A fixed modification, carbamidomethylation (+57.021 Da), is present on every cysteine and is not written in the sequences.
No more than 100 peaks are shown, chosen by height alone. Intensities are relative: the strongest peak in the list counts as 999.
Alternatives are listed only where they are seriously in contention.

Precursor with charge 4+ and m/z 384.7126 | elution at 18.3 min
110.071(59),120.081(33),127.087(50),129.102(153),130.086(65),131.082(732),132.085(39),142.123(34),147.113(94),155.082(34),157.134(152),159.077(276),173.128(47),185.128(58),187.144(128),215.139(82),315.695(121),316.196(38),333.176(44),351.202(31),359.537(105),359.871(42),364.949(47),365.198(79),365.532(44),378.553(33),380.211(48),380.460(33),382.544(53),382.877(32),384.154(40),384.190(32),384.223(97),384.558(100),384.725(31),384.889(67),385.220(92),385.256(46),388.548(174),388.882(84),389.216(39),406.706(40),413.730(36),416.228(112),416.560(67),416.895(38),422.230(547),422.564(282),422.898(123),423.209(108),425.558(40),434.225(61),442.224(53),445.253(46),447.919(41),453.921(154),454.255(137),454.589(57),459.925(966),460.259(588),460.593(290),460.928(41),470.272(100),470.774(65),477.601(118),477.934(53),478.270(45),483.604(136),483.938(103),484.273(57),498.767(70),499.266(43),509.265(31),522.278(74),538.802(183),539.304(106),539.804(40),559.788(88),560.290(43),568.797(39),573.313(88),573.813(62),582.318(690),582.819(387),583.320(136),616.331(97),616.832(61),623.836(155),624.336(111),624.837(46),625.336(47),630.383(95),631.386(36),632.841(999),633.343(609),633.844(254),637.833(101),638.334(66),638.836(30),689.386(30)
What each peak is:
* 110.071 = imm H
* 129.102 = y1-H2O
* 130.086 = y1-NH3
* 131.082 = a2
* 132.085 = a2 isotope
* 147.113 = y1
* 157.134 = int(AL-CO)
* 159.077 = b2
* 185.128 = int(AL)
* 187.144 = int(LT-CO)
* 215.139 = int(LT)
* 333.176 = y3
* 359.537 = y9³⁺
* 359.871 = y9³⁺ isotope
* 380.211 = precursor-H2O⁴⁺
* 380.460 = precursor-NH3⁴⁺
* 388.548 = y10³⁺
* 388.882 = y10³⁺ isotope
* 389.216 = y10³⁺ 2nd isotope
* 413.730 = y7²⁺
* 422.230 = y11³⁺
* 422.564 = y11³⁺ isotope
* 422.898 = y11³⁺ 2nd isotope
* 434.225 = y4
* 459.925 = y12³⁺
* 460.259 = y12³⁺ isotope
* 460.593 = y12³⁺ 2nd isotope
* 460.928 = y12³⁺ 3rd isotope
* 470.272 = y8²⁺
* 470.774 = y8²⁺ isotope
* 483.604 = y13³⁺
* 483.938 = y13³⁺ isotope
* 484.273 = y13³⁺ 2nd isotope
* 538.802 = y9²⁺
* 539.304 = y9²⁺ isotope
* 539.804 = y9²⁺ 2nd isotope
* 573.313 = y10-H2O²⁺
* 573.813 = y10-H2O²⁺ isotope
* 582.318 = y10²⁺
* 582.819 = y10²⁺ isotope
* 583.320 = y10²⁺ 2nd isotope
* 623.836 = y11-H2O²⁺
* 624.336 = y11-H2O²⁺ isotope
* 624.837 = y11-H2O²⁺ 2nd isotope
* 625.336 = y11-H2O²⁺ 3rd isotope
* 632.841 = y11²⁺
* 633.343 = y11²⁺ isotope
* 633.844 = y11²⁺ 2nd isotope
* 689.386 = y12²⁺
Ranking:
* SALTSHLRVHTGEK (prob. 99%)
Molecular formula: C65H110N22O21
Calculated mass: 1534.8216 Da
Share of listed intensity explained: 75%
Backbone bonds with an ion: 10 of 13
Precursor neutral mass: 1534.821 Da

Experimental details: Sample details: run type: standard. Acquired with HCD fragmentation. The sample consists of synthetic peptides.